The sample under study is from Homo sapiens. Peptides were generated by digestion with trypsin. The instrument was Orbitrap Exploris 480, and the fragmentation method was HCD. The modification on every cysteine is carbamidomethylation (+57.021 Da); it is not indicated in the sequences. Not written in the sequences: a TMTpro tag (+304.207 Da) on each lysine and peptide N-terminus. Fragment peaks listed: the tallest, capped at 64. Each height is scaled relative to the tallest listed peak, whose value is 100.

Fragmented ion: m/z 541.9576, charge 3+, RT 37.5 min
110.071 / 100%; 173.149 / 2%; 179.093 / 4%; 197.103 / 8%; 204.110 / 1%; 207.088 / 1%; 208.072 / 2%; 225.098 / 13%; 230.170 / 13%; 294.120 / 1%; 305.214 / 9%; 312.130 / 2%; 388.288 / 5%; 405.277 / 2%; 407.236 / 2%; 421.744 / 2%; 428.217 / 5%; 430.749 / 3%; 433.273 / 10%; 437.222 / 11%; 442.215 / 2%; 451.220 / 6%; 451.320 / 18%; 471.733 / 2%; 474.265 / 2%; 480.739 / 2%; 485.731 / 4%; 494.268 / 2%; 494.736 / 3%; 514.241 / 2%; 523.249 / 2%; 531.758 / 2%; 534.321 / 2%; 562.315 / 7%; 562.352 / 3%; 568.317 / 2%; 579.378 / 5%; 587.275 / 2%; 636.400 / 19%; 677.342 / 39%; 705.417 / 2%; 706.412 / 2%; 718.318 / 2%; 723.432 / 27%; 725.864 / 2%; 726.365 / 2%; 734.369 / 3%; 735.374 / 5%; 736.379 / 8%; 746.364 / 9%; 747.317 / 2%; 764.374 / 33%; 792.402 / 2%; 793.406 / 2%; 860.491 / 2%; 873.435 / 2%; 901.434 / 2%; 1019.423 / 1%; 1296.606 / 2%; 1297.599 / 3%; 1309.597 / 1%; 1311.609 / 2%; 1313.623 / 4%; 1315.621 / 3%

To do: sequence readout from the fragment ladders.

A precursor at m/z 541.9576 with charge 3+ means a neutral mass of 1622.851 Da.

For the y series, read from the C-terminus and start from water plus a proton (19.018):
y1 451.320: +432.302 = K(+304.21)
y2 579.378: +128.058 = Q
y3 636.400: +57.022 = G
y4 723.432: +87.032 = S
y5 860.491: +137.059 = H
MH+ exceeds the last y ion by 763.37, corresponding to a stretch of undetermined residues

b ladder as read from the N-terminus, with a proton (1.007) as the base:
b1 433.273: +432.266 = Q with the terminal +304.21
b2 562.315: +129.042 = E
b3 677.342: +115.027 = D
b4 764.374: +87.032 = S
b5 901.434: +137.060 = H

The assignment is QEDSHSGQK, and calculation gives its mass as 1622.851 Da.

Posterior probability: 99%
Fragment matches: 110.071 Imm-H, 677.342 b3, 764.374 b4, 723.432 y4, 636.400 y3, 451.320 y1, 225.098 internal SH, 433.273 b1, 746.364 b4-H2O, 305.214 intact tag, 736.379 a4, 197.103 internal SH-CO, 562.315 b2, 451.220 b5++, 579.378 y2, 485.731 b6-H2O++, 494.736 b6++, 562.352 y2-NH3, 430.749 y5++, 421.744 y5-H2O++, 901.434 b5, 873.435 a5, 514.241 b7-H2O++, 312.130 internal SHS, 442.215 b5-H2O++, 860.491 y5, 405.277 a1, 534.321 a2, 706.412 y4-NH3, 523.249 b7++, 705.417 y4-H2O, 474.265 y6++, 587.275 b8++, 294.120 internal SHS-H2O, 207.088 internal SH-H2O